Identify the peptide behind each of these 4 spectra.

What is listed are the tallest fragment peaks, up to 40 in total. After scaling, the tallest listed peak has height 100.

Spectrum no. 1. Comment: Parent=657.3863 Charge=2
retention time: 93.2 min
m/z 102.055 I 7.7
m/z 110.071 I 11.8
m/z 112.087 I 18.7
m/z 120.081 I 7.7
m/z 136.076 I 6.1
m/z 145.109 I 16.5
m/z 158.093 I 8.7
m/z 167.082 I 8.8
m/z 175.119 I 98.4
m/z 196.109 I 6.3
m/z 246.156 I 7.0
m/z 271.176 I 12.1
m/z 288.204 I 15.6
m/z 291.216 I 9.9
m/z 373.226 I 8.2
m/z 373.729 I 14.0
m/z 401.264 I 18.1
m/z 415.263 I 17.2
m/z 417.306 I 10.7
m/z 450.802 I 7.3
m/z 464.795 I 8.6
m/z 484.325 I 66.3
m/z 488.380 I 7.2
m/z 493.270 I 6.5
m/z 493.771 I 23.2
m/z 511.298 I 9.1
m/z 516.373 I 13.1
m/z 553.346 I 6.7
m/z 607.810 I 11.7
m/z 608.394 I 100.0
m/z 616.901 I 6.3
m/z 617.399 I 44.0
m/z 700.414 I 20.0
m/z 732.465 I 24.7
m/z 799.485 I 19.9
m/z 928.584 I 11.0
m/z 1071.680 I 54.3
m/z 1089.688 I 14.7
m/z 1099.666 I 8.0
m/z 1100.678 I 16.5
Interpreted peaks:
- 175.119: y1 +R
- 288.204: y2 +I
- 484.325: y4 +PV
- 417.306: b1 +(+144.10)-K(+144.10)
- 516.373: b2 +V
- 158.093: y1-NH3
- 271.176: y2-NH3
- 553.346: y5-H3PO4
- 700.414: y6-H3PO4
- 799.485: y7-H3PO4
- 732.465: b4-H3PO4
- 415.263: b5-H3PO4²⁺
- 928.584: b6-H3PO4
- 464.795: b6-H3PO4²⁺
- 488.380: a2
- 608.394: precursor-H3PO4²⁺
- 112.087: immonium R-NH3
- 120.081: immonium F
- 145.109: intact tag
Proposed sequence: (+144.10)-K(+144.10)VFS(+79.97)PVIR (confident)
Modifications: an iTRAQ 4-plex tag on the N-terminus, an iTRAQ 4-plex tag on K1 and phosphorylation on S4 | Elemental formula: C53[13C]6H101N14[15N]2O15P | Precursor mass error: +5.2 ppm | Bond coverage: 5 of 7

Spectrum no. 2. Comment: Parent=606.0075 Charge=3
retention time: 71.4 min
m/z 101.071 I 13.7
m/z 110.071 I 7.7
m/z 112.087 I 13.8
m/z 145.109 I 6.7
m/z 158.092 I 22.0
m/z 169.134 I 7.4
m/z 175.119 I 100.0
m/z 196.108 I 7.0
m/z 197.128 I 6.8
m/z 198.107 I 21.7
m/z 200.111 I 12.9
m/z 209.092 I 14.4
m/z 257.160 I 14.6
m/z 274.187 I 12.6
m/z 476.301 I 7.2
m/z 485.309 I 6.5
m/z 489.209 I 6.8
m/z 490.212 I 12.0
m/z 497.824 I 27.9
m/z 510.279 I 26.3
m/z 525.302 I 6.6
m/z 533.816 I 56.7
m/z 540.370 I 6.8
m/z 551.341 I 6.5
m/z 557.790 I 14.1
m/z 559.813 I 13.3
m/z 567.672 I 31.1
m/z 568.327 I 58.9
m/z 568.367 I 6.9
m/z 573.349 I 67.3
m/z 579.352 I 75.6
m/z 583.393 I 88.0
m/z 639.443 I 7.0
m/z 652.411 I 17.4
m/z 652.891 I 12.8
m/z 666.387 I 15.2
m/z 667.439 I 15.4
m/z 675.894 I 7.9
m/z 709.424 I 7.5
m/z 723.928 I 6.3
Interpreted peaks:
- 175.119: y1 +R
- 274.187: y2 +V
- 583.393: y5 +PVI
- 568.367: b4
- 667.439: b5 +V
- 476.301: b7²⁺ +QR
- 533.816: b8²⁺ +D
- 158.092: y1-NH3
- 257.160: y2-NH3
- 652.411: y6-H3PO4
- 709.424: y13-H3PO4²⁺
- 551.341: b4-NH3
- 525.302: b8-NH3²⁺
- 568.327: b9-H3PO4²⁺
- 666.387: b11-H3PO4²⁺
- 540.370: a4
- 639.443: a5
- 573.349: precursor-H3PO4³⁺
- 169.134: VP-CO internal
- 197.128: VP internal
- 101.071: immonium Q
- 112.087: immonium R-NH3
- 145.109: intact tag
Proposed sequence: (+144.10)-RVPAVQRDS(+79.97)PVIVR (confident)
Modifications: an iTRAQ 4-plex tag on the N-terminus and phosphorylation on S9 | Elemental formula: C73[13C]3H135N25[15N]O23P | Precursor mass error: +0.3 ppm | Bond coverage: 7 of 13

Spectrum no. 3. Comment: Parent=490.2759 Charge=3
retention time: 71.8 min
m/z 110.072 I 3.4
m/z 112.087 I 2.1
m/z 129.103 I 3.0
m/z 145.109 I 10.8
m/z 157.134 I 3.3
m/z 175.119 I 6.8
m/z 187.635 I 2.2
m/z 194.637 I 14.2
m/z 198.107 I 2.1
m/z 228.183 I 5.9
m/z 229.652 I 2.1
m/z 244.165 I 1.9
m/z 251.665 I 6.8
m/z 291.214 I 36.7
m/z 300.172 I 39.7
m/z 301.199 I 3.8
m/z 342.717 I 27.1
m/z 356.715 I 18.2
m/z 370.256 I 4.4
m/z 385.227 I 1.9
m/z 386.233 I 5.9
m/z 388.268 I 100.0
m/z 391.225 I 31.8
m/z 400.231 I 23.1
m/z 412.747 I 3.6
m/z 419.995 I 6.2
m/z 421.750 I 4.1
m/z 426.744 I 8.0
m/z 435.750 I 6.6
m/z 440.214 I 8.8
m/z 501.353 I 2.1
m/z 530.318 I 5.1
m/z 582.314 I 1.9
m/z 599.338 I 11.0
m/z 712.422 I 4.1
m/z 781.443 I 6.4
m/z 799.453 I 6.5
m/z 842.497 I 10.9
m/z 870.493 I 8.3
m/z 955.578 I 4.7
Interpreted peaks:
- 291.214: y1 +K(+144.10)
- 388.268: y2 +P
- 194.637: y2²⁺
- 501.353: y3 +L
- 530.318: b3 +(+144.10)-RTQ
- 370.256: y2-H2O
- 385.227: b2-NH3
- 599.338: b4-H3PO4
- 300.172: b4-H3PO4²⁺
- 712.422: b5-H3PO4
- 356.715: b5-H3PO4²⁺
- 799.453: b6-H3PO4
- 400.231: b6-H3PO4²⁺
- 440.214: b6-H2O²⁺
- 870.493: b7-H3PO4
- 435.750: b7-H3PO4²⁺
- 112.087: immonium R-NH3
- 145.109: intact tag
Proposed sequence: (+144.10)-RTQS(+79.97)LSALPK(+144.10) (confident)
Modifications: an iTRAQ 4-plex tag on the N-terminus, phosphorylation on S4 and an iTRAQ 4-plex tag on K10 | Elemental formula: C55[13C]6H110N17[15N]2O20P | Precursor mass error: +0.3 ppm | Bond coverage: 4 of 9

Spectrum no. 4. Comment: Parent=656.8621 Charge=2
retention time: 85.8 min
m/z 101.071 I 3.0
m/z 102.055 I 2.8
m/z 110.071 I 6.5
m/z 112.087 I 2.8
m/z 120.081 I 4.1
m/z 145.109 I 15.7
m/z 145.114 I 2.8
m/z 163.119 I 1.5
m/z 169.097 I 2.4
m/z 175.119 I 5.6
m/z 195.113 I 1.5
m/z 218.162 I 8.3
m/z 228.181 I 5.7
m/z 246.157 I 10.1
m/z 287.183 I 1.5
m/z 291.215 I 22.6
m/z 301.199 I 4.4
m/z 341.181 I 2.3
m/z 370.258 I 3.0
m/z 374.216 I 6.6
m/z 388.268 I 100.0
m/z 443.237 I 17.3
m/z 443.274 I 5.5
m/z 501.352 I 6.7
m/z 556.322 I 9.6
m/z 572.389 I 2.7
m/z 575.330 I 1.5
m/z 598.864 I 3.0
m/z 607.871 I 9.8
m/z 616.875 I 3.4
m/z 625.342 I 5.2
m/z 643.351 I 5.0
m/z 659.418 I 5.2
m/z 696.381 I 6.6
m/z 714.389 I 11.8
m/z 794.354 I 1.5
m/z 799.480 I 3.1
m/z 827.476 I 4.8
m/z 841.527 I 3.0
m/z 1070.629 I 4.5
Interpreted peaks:
- 291.215: y1 +K(+144.10)
- 388.268: y2 +P
- 501.352: y3 +L
- 572.389: y4 +A
- 659.418: y5 +S
- 246.157: b1 +(+144.10)-T
- 374.216: b2 +Q
- 370.258: y2-H2O
- 841.527: y7-H3PO4
- 443.237: b3-H3PO4
- 556.322: b4-H3PO4
- 643.351: b5-H3PO4
- 714.389: b6-H3PO4
- 794.354: b6-H2O
- 827.476: b7-H3PO4
- 218.162: a1
- 607.871: precursor-H3PO4²⁺
- 101.071: immonium Q
- 145.109: intact tag
Proposed sequence: (+144.10)-TQS(+79.97)LSALPK(+144.10) (confident)
Modifications: an iTRAQ 4-plex tag on the N-terminus, phosphorylation on S3 and an iTRAQ 4-plex tag on K9 | Elemental formula: C49[13C]6H98N13[15N]2O19P | Precursor mass error: +4.1 ppm | Bond coverage: 7 of 8

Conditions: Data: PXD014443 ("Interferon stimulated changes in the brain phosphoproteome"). Taxon: Mus musculus. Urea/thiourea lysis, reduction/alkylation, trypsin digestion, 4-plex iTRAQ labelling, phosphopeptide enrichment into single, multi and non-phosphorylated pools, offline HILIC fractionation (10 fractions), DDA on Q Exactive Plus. Conditions of this sample: material: primary astrocytes; extract: singly phosphorylated peptides; fraction: 2. The digest was prepared with trypsin.